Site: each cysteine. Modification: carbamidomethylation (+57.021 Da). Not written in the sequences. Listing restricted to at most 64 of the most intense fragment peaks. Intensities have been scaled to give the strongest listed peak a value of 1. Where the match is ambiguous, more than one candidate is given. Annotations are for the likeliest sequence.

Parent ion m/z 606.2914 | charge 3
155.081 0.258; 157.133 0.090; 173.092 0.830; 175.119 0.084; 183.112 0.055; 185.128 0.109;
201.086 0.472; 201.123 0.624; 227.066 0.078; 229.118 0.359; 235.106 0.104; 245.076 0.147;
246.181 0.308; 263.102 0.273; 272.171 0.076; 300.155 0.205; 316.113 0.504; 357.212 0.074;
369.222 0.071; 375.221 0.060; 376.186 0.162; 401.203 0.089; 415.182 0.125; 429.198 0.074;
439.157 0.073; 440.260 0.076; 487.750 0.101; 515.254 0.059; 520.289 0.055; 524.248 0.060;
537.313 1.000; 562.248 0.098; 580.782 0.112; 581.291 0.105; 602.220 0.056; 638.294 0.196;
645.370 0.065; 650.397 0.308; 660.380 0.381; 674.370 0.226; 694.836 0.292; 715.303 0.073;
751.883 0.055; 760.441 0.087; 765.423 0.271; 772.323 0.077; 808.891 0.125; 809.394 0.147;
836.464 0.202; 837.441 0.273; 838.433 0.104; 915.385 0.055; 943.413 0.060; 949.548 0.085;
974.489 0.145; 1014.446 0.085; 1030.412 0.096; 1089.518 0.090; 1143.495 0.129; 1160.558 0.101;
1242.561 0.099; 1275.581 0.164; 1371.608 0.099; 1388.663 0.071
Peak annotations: 246.181 y(2), 375.221 y(3), 674.370 y(6), 837.441 y(7), 974.489 y(8), 487.750 y(8)^2+, 1089.518 y(9), 1160.558 y(10), 580.782 y(10)^2+, 1275.581 y(11), 638.294 y(11)^2+, 1388.663 y(12), 694.836 y(12)^2+, 808.891 y(14)^2+, 201.086 b(2), 316.113 b(3), 429.198 b(4), 1143.495 b(10), 357.212 y(3)-H2O, 173.092 a(2), 401.203 a(4), 300.155 LDA internal, 415.182 LDAD internal, 439.157 DADH internal, 809.394 y(14)^2+ isotope
First choice: AEDILDADHYGLEEVK (near certain)
Modified residues: none
Monoisotopic mass: 1815.8527 Da
Intensity explained: 45%
Backbone bonds with an ion: 11 of 15
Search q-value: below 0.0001
Apparently also in the isolation window: FDLADIPPAPR [z=2] - 175.119 y(1), 263.102 b(2), 272.171 y(2), 376.186 b(3), 440.260 y(4), 537.313 y(5), 562.248 b(5), 650.397 y(6), 765.423 y(7), 836.464 y(8), 949.548 y(9)

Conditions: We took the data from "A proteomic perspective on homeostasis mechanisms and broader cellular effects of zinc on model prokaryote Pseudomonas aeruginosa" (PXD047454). Source organism: Pseudomonas aeruginosa PAO1. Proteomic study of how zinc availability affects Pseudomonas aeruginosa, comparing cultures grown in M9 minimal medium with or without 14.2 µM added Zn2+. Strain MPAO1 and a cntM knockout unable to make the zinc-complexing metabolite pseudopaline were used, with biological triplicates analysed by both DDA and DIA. Experimental condition: material: cells; medium: M9 minimal medium; time: 16 h (mid-log phase). Cleavage enzyme: trypsin. Note that the instrument was Q Exactive.